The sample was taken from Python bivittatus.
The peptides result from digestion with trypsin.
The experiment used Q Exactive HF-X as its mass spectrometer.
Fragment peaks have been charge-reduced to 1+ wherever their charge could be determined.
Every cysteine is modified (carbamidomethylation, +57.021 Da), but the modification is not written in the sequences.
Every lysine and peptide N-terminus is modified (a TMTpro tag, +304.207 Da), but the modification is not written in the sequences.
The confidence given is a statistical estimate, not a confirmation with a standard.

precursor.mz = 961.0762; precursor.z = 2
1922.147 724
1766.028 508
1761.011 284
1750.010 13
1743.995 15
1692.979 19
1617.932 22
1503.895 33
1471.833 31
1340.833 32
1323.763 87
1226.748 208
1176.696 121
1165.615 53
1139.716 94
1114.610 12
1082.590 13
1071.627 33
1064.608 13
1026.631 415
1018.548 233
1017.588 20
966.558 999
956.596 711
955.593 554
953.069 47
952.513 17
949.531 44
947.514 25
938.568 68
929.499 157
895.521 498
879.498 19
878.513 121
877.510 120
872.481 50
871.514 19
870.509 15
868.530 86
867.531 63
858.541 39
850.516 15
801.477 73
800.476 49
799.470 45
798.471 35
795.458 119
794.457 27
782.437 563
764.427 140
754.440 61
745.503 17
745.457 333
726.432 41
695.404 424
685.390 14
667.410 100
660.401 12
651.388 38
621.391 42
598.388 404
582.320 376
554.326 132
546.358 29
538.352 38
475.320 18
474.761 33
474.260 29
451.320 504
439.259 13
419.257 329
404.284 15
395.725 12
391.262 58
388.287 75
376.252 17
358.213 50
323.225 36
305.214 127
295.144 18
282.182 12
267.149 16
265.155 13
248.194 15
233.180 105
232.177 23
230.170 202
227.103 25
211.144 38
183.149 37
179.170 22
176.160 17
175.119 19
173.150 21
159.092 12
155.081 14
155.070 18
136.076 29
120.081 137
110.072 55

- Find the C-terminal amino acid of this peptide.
  K, that is, lysine.

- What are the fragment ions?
  451.320: y1 +K
598.388: y2 +F
745.457: y3 +F
858.541: y4 +L
955.593: y5 +P
1026.631: y6 +A
1139.716: y7 +L
1226.748: y8 +S
419.257: b1 +N
582.320: b2 +Y
695.404: b3 +L
782.437: b4 +S
895.521: b5 +L
966.558: b6 +A
1176.696: b8 +PL
1323.763: b9 +F
938.568: y5-NH3
764.427: b4-H2O
877.510: b5-H2O
949.531: b6-NH3
391.262: a1
554.326: a2
667.410: a3
754.440: a4
867.531: a5
183.149: PL-CO internal
211.144: PL internal
267.149: FF-CO internal
282.182: LAP internal
295.144: FF internal
358.213: PLF internal
120.081: imm F
136.076: imm Y
305.214: cleaved tag
878.513: b5-H2O 13C

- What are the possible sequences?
  #1 NYLSLAPLFFK: confident, 99%

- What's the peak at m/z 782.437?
  The annotation at m/z 782.437 is b4, which stands for the first 4 residues (NYLS), charge 1+.

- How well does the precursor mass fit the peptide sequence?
  The error is +0.4 ppm, given a calculated m/z of 961.0758.

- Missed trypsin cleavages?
  There are none.

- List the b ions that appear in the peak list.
  b1, b2, b3, b4, b5, b6, b8 and b9.